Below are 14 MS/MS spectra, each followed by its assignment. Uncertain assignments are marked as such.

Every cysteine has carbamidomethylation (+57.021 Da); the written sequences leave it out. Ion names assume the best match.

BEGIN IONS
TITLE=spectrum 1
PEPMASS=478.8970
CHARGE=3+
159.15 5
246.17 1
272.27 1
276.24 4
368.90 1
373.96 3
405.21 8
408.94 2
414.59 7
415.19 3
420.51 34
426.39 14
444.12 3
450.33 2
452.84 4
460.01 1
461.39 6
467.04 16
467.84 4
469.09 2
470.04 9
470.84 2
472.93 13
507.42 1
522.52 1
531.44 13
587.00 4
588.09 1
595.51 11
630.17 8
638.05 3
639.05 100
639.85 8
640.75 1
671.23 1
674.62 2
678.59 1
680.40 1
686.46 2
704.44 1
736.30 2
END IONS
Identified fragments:
b2: 159.15
y11-H2O+++: 420.51
y11+++: 426.39
y8++: 467.04
p-H2O+++: 472.93
y9++: 531.44
y10++: 595.51
y11++: 639.05
y12++: 674.62
Peptide: SASQEGELQDSKR
Match confidence: 90%
Could also be: nothing close

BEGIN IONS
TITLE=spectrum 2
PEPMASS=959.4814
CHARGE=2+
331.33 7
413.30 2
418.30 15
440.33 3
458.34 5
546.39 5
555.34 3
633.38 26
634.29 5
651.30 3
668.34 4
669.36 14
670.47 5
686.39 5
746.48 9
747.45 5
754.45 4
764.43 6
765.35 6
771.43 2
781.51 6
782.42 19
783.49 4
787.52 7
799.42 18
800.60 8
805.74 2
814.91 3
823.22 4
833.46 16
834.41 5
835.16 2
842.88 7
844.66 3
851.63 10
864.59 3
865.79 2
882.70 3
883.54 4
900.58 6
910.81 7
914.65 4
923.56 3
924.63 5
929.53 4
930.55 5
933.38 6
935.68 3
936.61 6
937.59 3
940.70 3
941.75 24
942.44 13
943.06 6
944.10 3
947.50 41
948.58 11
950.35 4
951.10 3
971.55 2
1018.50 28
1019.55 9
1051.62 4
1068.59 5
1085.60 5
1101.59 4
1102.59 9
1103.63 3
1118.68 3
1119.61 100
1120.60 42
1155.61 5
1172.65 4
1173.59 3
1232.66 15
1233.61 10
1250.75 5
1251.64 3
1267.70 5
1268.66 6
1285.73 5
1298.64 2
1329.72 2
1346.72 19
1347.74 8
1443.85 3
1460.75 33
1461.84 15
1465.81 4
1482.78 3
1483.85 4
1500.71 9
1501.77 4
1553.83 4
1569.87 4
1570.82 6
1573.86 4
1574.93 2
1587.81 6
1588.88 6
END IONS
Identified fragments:
y3: 331.33
y4: 418.30
b5-H2O: 440.33
b5: 458.34
y5: 546.39
b6-NH3: 555.34
y6: 633.38
y6 iso1: 634.29
b7-H2O: 668.34
b7-NH3: 669.36
b7-NH3 iso1: 670.47
b7: 686.39
y7: 746.48
y7 iso1: 747.45
a8: 771.43
b8-NH3: 782.42
b8-NH3 iso1: 783.49
b8: 799.42
b8 iso1: 800.60
y8: 833.46
y8 iso1: 834.41
y17++: 851.63
b9: 900.58
y9-H2O: 929.53
y9-NH3: 930.55
y9: 947.50
y9 iso1: 948.58
b10: 971.55
y10: 1018.50
y10 iso1: 1019.55
b11-NH3: 1068.59
b11: 1085.60
y11-H2O: 1101.59
y11-NH3: 1102.59
y11-NH3 iso1: 1103.63
y11: 1119.61
y11 iso1: 1120.60
b12-NH3: 1155.61
b12: 1172.65
b12 iso1: 1173.59
y12: 1232.66
y12 iso1: 1233.61
b13-H2O: 1267.70
b13-NH3: 1268.66
b13: 1285.73
y13-NH3: 1329.72
y13: 1346.72
y13 iso1: 1347.74
y14: 1460.75
y14 iso1: 1461.84
b15-H2O: 1482.78
b15: 1500.71
b15 iso1: 1501.77
b16-NH3: 1570.82
y15: 1573.86
y15 iso1: 1574.93
b16: 1587.81
b16 iso1: 1588.88
Peptide: SEGAINNITANSLSQSPSK
Match confidence: 99%
Could also be: nothing close

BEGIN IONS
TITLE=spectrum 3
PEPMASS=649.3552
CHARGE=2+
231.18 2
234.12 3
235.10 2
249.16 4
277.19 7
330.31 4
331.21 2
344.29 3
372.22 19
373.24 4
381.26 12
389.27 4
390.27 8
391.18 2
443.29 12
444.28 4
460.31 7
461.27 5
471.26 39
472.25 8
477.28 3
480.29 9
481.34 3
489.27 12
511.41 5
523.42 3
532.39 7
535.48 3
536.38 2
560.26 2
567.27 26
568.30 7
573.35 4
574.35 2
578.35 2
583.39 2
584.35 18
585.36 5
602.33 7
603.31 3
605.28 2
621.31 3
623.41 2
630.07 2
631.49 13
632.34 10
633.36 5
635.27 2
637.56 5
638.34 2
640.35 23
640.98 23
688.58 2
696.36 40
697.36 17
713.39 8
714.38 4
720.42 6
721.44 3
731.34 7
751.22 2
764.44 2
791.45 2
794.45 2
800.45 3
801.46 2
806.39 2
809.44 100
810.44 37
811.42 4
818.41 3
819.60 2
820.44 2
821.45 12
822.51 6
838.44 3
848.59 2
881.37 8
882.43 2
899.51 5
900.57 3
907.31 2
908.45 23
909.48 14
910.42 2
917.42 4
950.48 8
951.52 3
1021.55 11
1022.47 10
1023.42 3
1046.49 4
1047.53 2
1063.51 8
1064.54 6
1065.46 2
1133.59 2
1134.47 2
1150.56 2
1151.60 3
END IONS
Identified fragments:
y2: 234.12
a2: 249.16
b2: 277.19
b3-H2O: 372.22
b3-H2O iso1: 373.24
y3: 381.26
b3: 390.27
b3 iso1: 391.18
b4-H2O: 471.26
b4-H2O iso1: 472.25
y4: 480.29
y4 iso1: 481.34
b4: 489.27
y5: 567.27
y5 iso1: 568.30
b5-H2O: 584.35
b5-H2O iso1: 585.36
b5: 602.33
b5 iso1: 603.31
p-H2O++: 640.35
y6: 696.36
y6 iso1: 697.36
b6-H2O: 713.39
b6-H2O iso1: 714.38
b6: 731.34
y7-H2O: 791.45
b7-H2O: 800.45
y7: 809.44
y7 iso1: 810.44
b7: 818.41
b7 iso1: 819.60
b8-H2O: 899.51
b8-H2O iso1: 900.57
y8: 908.45
y8 iso1: 909.48
b8: 917.42
y9: 1021.55
b9-H2O: 1046.49
b9-H2O iso1: 1047.53
b10-H2O: 1133.59
Peptide: EFLVLESVFSK
Match confidence: 99%
Could also be: nothing close

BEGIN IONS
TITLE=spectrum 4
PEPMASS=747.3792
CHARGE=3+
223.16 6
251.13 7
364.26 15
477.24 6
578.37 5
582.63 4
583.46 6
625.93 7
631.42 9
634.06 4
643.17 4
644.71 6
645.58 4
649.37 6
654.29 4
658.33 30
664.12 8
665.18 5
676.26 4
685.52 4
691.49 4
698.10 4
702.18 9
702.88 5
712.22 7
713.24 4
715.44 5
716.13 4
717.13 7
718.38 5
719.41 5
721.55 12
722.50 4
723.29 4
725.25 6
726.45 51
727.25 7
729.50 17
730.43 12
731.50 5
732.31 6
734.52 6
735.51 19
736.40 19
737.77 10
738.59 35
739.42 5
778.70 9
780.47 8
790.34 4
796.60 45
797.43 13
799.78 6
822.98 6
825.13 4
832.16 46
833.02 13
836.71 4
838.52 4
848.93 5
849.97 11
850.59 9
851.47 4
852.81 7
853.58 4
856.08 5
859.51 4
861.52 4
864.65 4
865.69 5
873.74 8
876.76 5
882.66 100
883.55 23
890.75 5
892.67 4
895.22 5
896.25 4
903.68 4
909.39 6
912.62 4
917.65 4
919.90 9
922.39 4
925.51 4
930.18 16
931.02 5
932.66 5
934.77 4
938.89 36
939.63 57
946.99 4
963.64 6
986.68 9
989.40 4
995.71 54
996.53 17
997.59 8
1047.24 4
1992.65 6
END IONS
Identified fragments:
a2: 223.16
b2: 251.13
b3: 364.26
b4: 477.24
b5: 578.37
b6-H2O: 631.42
b6: 649.37
y18+++: 664.12
y12++: 702.18
b7: 736.40
y6: 790.34
y14++: 796.60
y15++: 832.16
y16-H2O++ or y16-NH3++: 873.74
y16++: 882.66
y17-H2O++: 930.18
y17++: 938.89
y18-H2O++: 986.68
y18++: 995.71
Peptide: SYLLTASTDTGLNLYDHLSR
Match confidence: 99%
Could also be: nothing close

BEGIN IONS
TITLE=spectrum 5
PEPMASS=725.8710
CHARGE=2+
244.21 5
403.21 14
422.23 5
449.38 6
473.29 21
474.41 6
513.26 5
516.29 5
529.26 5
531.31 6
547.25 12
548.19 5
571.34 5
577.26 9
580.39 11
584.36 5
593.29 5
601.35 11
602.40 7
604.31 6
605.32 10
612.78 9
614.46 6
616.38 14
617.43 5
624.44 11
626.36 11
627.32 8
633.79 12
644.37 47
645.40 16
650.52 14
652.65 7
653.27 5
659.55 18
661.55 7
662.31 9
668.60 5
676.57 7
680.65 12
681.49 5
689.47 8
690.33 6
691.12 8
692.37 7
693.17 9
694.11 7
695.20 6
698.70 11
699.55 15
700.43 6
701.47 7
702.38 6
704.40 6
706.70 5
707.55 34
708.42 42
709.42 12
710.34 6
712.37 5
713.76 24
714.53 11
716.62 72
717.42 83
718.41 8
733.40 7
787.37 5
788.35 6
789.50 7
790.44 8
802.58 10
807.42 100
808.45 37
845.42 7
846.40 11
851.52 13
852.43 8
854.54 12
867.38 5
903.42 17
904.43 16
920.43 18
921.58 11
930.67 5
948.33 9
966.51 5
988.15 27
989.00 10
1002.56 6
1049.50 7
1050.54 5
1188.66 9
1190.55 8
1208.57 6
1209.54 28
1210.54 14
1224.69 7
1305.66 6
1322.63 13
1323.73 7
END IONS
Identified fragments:
y2-NH3: 244.21
b4-H2O: 513.26
b4: 531.31
y10++: 605.32
a5: 616.38
b5-H2O: 626.36
b5: 644.37
b5 iso1: 645.40
p-H2O++: 716.62
y7-NH3: 790.44
y7: 807.42
y7 iso1: 808.45
y8-NH3: 903.42
y8: 920.43
y8 iso1: 921.58
b8: 1002.56
y9: 1049.50
y9 iso1: 1050.54
b10: 1190.55
y10: 1209.54
y10 iso1: 1210.54
y11-NH3: 1305.66
y11: 1322.63
y11 iso1: 1323.73
Peptide: KICEIPFNSTNK
Match confidence: 99%
Could also be: nothing close

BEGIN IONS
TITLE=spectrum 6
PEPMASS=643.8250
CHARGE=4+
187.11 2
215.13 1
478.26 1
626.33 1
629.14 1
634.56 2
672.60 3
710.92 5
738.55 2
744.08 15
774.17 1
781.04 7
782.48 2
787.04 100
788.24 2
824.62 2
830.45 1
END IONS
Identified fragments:
y18+++: 710.92
y19+++: 744.08
y20+++: 787.04
Peptide: TLEVDVEDRADTDELLVHDFLK
Match confidence: 60%
Could also be: something else (40%)

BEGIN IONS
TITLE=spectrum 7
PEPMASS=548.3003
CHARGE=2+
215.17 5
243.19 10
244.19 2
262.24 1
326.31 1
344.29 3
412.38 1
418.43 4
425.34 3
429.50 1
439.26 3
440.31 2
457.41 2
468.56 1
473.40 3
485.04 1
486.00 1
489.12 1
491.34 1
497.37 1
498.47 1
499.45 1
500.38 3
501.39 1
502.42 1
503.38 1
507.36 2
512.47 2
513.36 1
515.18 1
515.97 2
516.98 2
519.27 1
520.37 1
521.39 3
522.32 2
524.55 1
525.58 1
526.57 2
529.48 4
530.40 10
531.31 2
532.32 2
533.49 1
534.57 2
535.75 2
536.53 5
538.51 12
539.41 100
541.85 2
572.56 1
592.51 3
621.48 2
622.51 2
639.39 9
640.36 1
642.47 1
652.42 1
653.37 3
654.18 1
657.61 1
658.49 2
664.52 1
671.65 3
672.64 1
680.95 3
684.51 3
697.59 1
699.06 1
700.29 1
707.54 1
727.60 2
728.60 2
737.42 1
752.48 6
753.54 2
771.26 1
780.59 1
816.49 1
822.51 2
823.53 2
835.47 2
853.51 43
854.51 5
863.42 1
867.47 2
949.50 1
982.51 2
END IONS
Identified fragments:
a2: 215.17
b2: 243.19
b3: 344.29
y3: 425.34
b4-H2O: 439.26
y4-NH3: 521.39
a5: 530.40
y4: 538.51
p-H2O++: 539.41
y5-H2O: 621.48
y5: 639.39
y5 iso1: 640.36
b6-H2O: 653.37
b6-H2O iso1: 654.18
y6: 752.48
y6 iso1: 753.54
y7: 853.51
y7 iso1: 854.51
y8: 982.51
Peptide: LETITLYDK
Match confidence: 99%
Could also be: nothing close

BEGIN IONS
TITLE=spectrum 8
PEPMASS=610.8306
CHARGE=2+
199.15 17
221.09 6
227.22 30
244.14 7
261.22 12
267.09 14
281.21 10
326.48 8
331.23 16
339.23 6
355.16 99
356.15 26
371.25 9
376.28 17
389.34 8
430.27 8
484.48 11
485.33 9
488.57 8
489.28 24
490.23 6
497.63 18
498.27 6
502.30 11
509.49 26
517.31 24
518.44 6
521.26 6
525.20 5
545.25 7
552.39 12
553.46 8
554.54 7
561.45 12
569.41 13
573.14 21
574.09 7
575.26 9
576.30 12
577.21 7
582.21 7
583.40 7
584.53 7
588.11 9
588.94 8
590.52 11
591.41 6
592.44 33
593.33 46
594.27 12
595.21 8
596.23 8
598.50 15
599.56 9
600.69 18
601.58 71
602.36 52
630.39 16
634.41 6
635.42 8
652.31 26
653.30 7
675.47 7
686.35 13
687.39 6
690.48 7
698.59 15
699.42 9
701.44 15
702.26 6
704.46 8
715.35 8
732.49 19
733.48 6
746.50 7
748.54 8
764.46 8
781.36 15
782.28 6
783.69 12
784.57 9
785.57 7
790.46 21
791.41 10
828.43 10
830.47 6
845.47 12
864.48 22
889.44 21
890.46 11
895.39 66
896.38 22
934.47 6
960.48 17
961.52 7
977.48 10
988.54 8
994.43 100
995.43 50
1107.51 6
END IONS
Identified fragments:
a2: 199.15
b2: 227.22
y2-NH3: 244.14
y2: 261.22
y3: 376.28
y4: 489.28
y4 iso1: 490.23
b5-NH3: 552.39
b5: 569.41
p-H2O++: 601.58
y5-H2O: 634.41
y5: 652.31
y5 iso1: 653.30
b6-NH3: 715.35
b6: 732.49
b6 iso1: 733.48
y6: 781.36
y6 iso1: 782.28
b7-NH3: 828.43
b7: 845.47
y7: 895.39
y7 iso1: 896.38
b8: 960.48
b8 iso1: 961.52
y8-NH3: 977.48
y8: 994.43
y8 iso1: 995.43
y9: 1107.51
Peptide: ILVNEYLDNK
Match confidence: 99%
Could also be: nothing close

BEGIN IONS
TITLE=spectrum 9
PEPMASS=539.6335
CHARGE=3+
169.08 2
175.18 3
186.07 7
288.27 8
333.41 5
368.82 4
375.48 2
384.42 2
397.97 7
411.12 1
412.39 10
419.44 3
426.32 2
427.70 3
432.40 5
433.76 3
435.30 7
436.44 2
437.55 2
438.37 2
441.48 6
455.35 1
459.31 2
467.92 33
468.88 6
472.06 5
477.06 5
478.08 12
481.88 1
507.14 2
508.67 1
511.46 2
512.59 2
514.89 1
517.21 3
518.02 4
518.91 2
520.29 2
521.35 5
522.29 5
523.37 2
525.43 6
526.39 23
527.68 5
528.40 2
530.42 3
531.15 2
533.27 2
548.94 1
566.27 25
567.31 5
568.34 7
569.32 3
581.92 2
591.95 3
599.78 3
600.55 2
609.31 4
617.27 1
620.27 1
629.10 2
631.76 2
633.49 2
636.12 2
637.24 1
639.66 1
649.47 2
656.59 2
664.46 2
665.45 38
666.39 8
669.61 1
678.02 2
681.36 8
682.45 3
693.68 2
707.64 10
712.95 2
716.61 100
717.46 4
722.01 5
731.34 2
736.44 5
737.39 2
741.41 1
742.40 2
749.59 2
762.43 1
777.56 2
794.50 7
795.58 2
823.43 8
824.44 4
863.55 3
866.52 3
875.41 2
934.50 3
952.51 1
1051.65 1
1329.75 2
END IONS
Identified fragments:
y1: 175.18
b2: 186.07
y2: 288.27
y6++: 368.82
y7++: 412.39
b9-H2O++: 432.40
y3: 435.30
y3 iso1: 436.44
b9++: 441.48
b10-H2O++: 467.92
y9++: 525.43
b11++: 526.39
y4: 566.27
y4 iso1: 567.31
b6: 568.34
b6 iso1: 569.32
y10++: 581.92
b12++: 591.95
y5 or b13++: 665.45
b7: 681.36
b7 iso1: 682.45
y13-H2O++: 707.64
y13++: 716.61
b14++: 722.01
y6: 736.44
y6 iso1: 737.39
b8: 794.50
b8 iso1: 795.58
y7: 823.43
y7 iso1: 824.44
b9-H2O: 863.55
Peptide: ANPTALLLSAVMM(+15.99)LR
Match confidence: 70%
Could also be: ANPTALLLSAVM(+15.99)MLR (30%)
Same sequence; the site is what is uncertain.

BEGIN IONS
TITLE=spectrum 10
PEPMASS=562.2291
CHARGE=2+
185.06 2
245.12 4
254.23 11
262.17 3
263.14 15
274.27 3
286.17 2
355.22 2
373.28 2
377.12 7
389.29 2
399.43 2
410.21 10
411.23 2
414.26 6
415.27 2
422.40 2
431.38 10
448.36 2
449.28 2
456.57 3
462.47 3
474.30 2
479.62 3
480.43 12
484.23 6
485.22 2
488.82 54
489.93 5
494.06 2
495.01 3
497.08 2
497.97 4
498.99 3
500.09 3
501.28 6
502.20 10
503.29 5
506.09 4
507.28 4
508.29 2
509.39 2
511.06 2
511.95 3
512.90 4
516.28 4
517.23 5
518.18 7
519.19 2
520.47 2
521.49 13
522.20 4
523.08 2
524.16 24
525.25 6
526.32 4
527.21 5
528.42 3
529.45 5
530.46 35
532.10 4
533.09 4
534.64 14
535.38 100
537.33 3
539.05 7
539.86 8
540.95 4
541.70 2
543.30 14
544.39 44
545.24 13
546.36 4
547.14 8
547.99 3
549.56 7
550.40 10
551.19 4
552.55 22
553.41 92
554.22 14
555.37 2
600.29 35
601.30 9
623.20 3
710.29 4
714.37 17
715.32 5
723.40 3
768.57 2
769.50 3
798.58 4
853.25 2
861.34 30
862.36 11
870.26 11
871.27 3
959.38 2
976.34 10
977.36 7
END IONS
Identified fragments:
y2-H2O: 245.12
b2: 254.23
y2: 263.14
y3: 410.21
y3 iso1: 411.23
b3: 414.26
b3 iso1: 415.27
b7++: 431.38
b4-NH3: 484.23
b4-NH3 iso1: 485.22
b8++: 488.82
b4: 501.28
y4: 524.16
y4 iso1: 525.25
p-H2O++: 553.41
b5: 600.29
b5 iso1: 601.30
y5: 623.20
y6: 710.29
b6: 714.37
b6 iso1: 715.32
b7: 861.34
b7 iso1: 862.36
y7: 870.26
y7 iso1: 871.27
b8-NH3: 959.38
b8: 976.34
b8 iso1: 977.36
Peptide: RPCSVNM(+15.99)DE
Match confidence: 99%
Could also be: nothing close

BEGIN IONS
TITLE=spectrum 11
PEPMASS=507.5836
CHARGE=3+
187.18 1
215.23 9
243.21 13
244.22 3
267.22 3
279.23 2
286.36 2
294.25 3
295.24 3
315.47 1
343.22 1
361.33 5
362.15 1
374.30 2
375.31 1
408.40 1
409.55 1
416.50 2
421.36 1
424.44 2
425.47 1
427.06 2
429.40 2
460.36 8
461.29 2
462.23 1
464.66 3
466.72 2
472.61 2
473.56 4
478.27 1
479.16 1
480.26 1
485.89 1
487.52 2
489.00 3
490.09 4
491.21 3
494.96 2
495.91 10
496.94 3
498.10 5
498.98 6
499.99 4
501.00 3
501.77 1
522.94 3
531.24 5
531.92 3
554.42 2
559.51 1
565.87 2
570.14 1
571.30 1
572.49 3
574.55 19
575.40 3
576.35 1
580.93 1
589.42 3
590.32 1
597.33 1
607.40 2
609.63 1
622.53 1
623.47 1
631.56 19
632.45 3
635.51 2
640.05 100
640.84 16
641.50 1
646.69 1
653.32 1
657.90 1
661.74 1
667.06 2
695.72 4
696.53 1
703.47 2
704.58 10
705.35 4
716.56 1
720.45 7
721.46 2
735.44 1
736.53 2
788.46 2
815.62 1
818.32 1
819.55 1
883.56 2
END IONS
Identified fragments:
a2: 215.23
b2: 243.21
y2: 361.33
y2 iso1: 362.15
b3: 374.30
y3: 460.36
y3 iso1: 461.29
y7++: 473.56
y9++: 574.55
y4: 589.42
y4 iso1: 590.32
y10++: 640.05
y5: 703.47
y11++: 704.58
Peptide: LEMMANKNEVWR
Match confidence: 99%
Could also be: nothing close

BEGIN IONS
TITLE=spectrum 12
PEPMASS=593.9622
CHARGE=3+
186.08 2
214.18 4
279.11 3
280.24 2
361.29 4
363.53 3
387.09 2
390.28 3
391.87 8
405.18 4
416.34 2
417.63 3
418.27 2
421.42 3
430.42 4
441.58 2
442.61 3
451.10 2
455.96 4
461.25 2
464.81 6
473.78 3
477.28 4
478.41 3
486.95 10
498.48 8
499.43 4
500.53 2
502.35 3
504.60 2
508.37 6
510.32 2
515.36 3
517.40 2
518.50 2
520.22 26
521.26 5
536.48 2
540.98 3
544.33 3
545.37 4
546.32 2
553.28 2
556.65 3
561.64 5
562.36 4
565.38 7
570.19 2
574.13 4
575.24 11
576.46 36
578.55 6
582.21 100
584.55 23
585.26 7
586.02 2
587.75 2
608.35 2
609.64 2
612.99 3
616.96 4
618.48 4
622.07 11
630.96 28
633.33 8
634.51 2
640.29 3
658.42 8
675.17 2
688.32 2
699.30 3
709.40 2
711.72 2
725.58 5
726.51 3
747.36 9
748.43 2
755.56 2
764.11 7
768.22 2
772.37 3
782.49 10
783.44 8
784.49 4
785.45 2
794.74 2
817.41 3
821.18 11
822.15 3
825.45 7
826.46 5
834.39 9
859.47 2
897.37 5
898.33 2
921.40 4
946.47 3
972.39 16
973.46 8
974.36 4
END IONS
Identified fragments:
y3: 405.18
y4: 520.22
y4 iso1: 521.26
b5: 545.37
b12-H2O++: 622.07
b12++: 630.96
y5: 633.33
y5 iso1: 634.51
b6: 658.42
y6: 747.36
y6 iso1: 748.43
b7: 772.37
y7: 834.39
b8: 859.47
y8: 921.40
b9: 946.47
Peptide: KSDTLLNSSSNLDTER
Match confidence: 99%
Could also be: nothing close
Protein's organism: Magallana gigas

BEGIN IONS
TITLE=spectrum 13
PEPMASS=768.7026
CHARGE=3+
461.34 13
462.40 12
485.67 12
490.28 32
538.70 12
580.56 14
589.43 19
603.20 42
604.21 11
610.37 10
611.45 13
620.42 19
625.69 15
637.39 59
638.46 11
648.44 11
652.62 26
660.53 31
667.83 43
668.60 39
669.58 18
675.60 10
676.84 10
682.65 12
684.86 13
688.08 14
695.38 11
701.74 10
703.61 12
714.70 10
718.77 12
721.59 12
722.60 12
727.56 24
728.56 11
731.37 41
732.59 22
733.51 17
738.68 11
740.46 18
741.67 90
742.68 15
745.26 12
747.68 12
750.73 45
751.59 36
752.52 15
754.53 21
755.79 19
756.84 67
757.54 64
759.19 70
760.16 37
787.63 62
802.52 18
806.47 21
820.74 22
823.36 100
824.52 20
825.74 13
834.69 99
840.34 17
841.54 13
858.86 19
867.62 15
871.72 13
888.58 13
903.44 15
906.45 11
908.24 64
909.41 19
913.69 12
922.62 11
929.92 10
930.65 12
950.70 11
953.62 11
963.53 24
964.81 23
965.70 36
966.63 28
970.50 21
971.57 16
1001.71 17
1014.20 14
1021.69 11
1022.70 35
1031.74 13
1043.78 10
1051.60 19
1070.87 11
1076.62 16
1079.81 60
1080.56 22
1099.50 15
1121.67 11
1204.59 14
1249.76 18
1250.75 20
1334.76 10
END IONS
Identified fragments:
y4: 490.28
b11++: 603.20
y5: 637.39
y5 iso1: 638.46
b12++: 667.83
y18+++: 731.37
b13++: 741.67
y6: 823.36
y6 iso1: 824.52
b14++: 834.69
b15++: 908.24
b9: 963.53
y7: 970.50
y7 iso1: 971.57
b17++: 1022.70
y17++: 1031.74
b10: 1076.62
b18++: 1079.81
y8: 1099.50
b12: 1334.76
Peptide: IENVGHLAELEEFWFNDNK
Match confidence: 99%
Could also be: nothing close

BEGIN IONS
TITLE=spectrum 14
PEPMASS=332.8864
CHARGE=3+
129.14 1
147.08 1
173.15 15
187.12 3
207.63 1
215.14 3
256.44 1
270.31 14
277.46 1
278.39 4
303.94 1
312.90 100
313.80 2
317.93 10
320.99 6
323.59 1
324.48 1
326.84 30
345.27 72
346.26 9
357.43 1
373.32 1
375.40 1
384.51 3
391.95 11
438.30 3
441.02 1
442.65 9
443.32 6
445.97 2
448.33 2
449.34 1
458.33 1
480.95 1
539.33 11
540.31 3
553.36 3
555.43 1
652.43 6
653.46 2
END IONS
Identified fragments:
y3++: 173.15
a2: 187.12
b2: 215.14
b5++: 270.31
y5++: 278.39
b6-H2O++: 317.93
y3: 345.27
y7++: 391.95
y4: 458.33
b5: 539.33
b5 iso1: 540.31
b6: 652.43
b6 iso1: 653.46
Peptide: TLKVPLPTK
Match confidence: 99%
Could also be: nothing close

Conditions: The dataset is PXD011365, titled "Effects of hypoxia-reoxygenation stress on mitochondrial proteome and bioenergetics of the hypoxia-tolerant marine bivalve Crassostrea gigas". This sample is of Magallana gigas origin. Proteins were digested with trypsin. MS2 resolution: low (0.5 m/z tolerance).